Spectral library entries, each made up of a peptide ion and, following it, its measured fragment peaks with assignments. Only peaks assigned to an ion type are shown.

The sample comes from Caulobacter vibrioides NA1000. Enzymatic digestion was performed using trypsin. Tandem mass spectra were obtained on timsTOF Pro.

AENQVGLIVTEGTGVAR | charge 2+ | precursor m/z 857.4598
243.11 147 internal NQ
246.15 126 y_2+
315.13 99 b_3+
402.25 67 y_4+
426.16 110 b_4-NH3+
443.19 840 b_4+
514.26 366 a_5+
524.24 54 b_5-H2O+
525.23 486 b_5-NH3+
542.26 999 b_5+
560.31 456 y_6+
582.25 90 b_6-NH3+
599.28 146 b_6+
684.37 54 a_7+
689.36 344 y_7+
695.34 205 b_7-NH3+
700.39 77 y_14++
712.36 528 b_7+
790.41 858 y_8+
808.42 255 b_8-NH3+
825.45 365 b_8+
848.45 129 prec-H2O++
889.47 986 y_9+
907.49 92 b_9-NH3+
924.51 168 b_9+
1002.56 703 y_10+
1008.54 94 b_10-NH3+
1115.63 156 y_11+
1172.67 947 y_12+
1271.73 77 y_13+
1381.79 71 y_14-H2O+
1513.82 126 y_15+
1713.91 722 prec+
Est. probability: 99%

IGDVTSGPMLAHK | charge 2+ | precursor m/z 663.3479
266.16 47 y_2-H2O+
284.17 49 y_2+
286.14 478 b_3+
355.21 143 y_3+
357.21 629 a_4+
373.17 130 internal GDVT
385.21 256 b_4+
468.24 234 b_5-H2O+
468.29 65 y_4+
471.25 119 y_9++
486.26 107 b_5+
520.78 157 y_10++
555.28 51 b_6-H2O+
573.29 102 b_6+
597.80 40 y_12-H2O++
654.34 36 prec-H2O++
696.39 292 y_6+
753.41 814 y_7+
840.44 913 y_8+
923.47 124 y_9-H2O+
941.48 999 y_9+
1040.55 178 y_10+
1155.58 153 y_11+
1212.60 479 y_12+
Est. probability: 99%

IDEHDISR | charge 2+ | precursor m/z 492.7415
358.15 37 b_3+
375.24 158 y_3+
427.20 52 y_7-H2O++
472.25 53 y_4-H2O+
473.24 45 y_4-NH3+
477.21 38 b_4-H2O+
490.26 604 y_4+
495.22 39 b_4+
609.31 34 y_5-H2O+
610.24 85 b_5+
627.32 655 y_5+
738.35 294 y_6-H2O+
756.36 415 y_6+
853.37 136 y_7-H2O+
871.39 999 y_7+
984.48 752 prec+
Est. probability: 99%

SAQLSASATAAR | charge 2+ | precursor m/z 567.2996
287.13 102 b_3+
382.21 37 b_4-H2O+
400.22 175 b_4+
418.24 106 y_4+
487.25 46 b_5+
489.28 151 y_5+
558.30 56 prec-H2O++
576.31 401 y_6+
647.35 359 y_7+
716.37 44 b_8+
734.38 999 y_8+
847.46 412 y_9+
957.51 232 y_10-H2O+
959.49 34 b_11+
975.52 69 y_10+
Est. probability: 99%